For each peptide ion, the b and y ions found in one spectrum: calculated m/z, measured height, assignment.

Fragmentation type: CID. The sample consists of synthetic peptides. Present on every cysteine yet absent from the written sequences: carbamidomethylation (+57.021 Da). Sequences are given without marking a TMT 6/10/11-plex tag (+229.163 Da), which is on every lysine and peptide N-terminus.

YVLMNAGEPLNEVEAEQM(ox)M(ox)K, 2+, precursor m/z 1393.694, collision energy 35
492.302	16	b(2)
605.386	24	b(3)
670.347	5	y(3)
736.427	22	b(4)
798.405	3	y(4)
850.469	30	b(5)
921.507	30	b(6)
978.528	19	b(7)
998.485	5	y(6)
1091.505	3	y(17)²⁺
1107.571	100	b(8)
1127.527	5	y(7)
1226.596	5	y(8)
1317.707	14	b(10)
1355.638	3	y(9)
1431.750	5	b(11)
1469.681	5	y(10)
1560.793	8	b(12)
1659.861	11	b(13)
1679.818	32	y(12)
1788.904	11	b(14)
1808.861	5	y(13)
1859.941	5	b(15)
1865.882	8	y(14)
1936.919	3	y(15)
1988.984	8	b(16)

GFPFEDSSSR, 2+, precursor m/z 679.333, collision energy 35
262.151	1	y(2)
287.192	13	b(1)
349.183	2	y(3)
434.260	31	b(2)
436.215	100	y(4)
462.707	2	y(8)²⁺
531.313	3	b(3)
551.242	19	y(5)
807.424	25	b(5)
827.353	2	y(7)
922.451	98	b(6)
924.406	43	y(8)
1009.483	7	b(7)
1071.474	4	y(9)
1096.515	4	b(8)
1183.547	5	b(9)

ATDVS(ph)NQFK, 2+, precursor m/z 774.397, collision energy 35
301.207	8	b(1)
376.276	31	y(1)
383.226	3	y(4)²⁺
402.255	8	b(2)
466.726	1	y(5)²⁺
516.260	3	y(6)²⁺
517.282	80	b(3)
523.344	20	y(2)
573.773	4	y(7)²⁺
616.350	23	b(4)
651.403	9	y(3)
765.446	100	y(4)
783.349	1	b(5)
897.392	3	b(6)
932.444	20	y(5)
1025.450	8	b(7)
1031.512	19	y(6)
1146.539	6	y(7)
1172.519	11	b(8)
1247.587	5	y(8)

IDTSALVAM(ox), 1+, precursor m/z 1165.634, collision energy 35
458.281	8	b(2)
559.329	3	b(3)
646.361	7	b(4)
717.398	25	b(5)
830.482	56	b(6)
929.551	100	b(7)
1000.588	63	b(8)

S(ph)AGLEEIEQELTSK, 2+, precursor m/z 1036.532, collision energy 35
376.276	27	y(1)
397.169	20	b(1)
463.308	38	y(2)
468.206	3	b(2)
525.227	7	b(3)
564.355	55	y(3)
638.311	26	b(4)
677.440	63	y(4)
717.880	2	y(10)²⁺
767.354	37	b(5)
774.422	2	y(11)²⁺
806.482	52	y(5)
896.396	52	b(6)
934.541	93	y(6)
1009.480	70	b(7)
1063.583	100	y(7)
1138.523	46	b(8)
1176.667	87	y(8)
1266.582	30	b(9)
1305.710	85	y(9)
1395.624	27	b(10)
1434.753	61	y(10)
1508.708	31	b(11)
1547.837	24	y(11)
1604.858	33	y(12)
1609.756	3	b(12)
1675.895	60	y(13)
1696.788	2	b(13)